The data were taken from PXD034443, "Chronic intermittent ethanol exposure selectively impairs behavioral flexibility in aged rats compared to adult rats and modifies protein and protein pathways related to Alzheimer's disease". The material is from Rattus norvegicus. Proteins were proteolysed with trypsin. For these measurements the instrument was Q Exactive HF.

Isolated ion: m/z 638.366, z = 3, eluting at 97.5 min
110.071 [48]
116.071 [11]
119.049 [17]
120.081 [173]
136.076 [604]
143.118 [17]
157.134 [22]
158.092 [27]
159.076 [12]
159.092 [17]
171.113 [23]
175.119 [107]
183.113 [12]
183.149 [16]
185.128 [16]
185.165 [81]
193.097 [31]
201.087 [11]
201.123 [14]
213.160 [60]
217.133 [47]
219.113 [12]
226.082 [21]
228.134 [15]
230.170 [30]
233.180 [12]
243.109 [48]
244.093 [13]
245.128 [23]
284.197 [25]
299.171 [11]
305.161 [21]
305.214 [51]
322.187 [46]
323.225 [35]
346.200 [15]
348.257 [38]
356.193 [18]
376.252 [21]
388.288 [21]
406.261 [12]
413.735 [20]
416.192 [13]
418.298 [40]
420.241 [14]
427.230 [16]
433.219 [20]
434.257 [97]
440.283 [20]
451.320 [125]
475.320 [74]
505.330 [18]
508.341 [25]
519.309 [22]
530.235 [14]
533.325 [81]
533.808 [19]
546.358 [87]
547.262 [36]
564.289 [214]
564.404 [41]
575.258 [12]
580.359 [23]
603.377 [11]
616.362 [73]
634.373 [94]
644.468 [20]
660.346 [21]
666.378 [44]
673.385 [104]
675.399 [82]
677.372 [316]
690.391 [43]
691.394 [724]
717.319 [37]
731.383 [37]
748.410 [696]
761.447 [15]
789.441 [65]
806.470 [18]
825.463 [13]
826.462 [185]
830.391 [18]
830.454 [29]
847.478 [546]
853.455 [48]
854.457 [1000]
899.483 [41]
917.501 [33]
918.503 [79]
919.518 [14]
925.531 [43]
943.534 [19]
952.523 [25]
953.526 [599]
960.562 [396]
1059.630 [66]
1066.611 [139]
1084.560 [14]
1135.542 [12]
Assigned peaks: [(175.119, "y1"), (322.187, "y2"), (564.289, "y4"), (677.372, "y5"), (748.410, "y6"), (847.478, "y7"), (960.562, "y8"), (1059.630, "y9"), (434.257, "b1"), (533.325, "b2"), (634.373, "b3"), (691.394, "b4"), (854.457, "b5"), (953.526, "b6"), (1066.611, "b7"), (158.092, "y1-NH3"), (305.161, "y2-NH3"), (433.219, "y3-NH3"), (547.262, "y4-NH3"), (660.346, "y5-NH3"), (731.383, "y6-NH3"), (830.454, "y7-NH3"), (943.534, "y8-NH3"), (616.362, "b3-H2O"), (673.385, "b4-H2O"), (406.261, "a1"), (505.330, "a2"), (826.462, "a5"), (925.531, "a6"), (143.118, "internal-VA-CO"), (157.134, "internal-AL-CO"), (159.076, "internal-TG"), (171.113, "internal-VA"), (183.113, "internal-VT-H2O"), (185.128, "internal-AL"), (185.165, "internal-VL-CO"), (201.123, "internal-VT"), (213.160, "internal-VL"), (228.134, "internal-LN"), (243.109, "internal-NQ"), (284.197, "internal-LVA"), (299.171, "internal-ALN"), (356.193, "internal-LNQ"), (427.230, "internal-ALNQ"), (120.081, "imm(F)"), (136.076, "imm(Y)"), (305.214, "cleaved tag")]
Top candidate: [+304.2071]-EVTGYVLVALNQFR
Estimated probability: 99%
Calculated mass: 1912.0743 Da
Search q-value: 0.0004
Protein's organism: Rattus norvegicus
Measured neutral mass: 1912.076 Da
Order not fixed by the main ion series: N11-Q12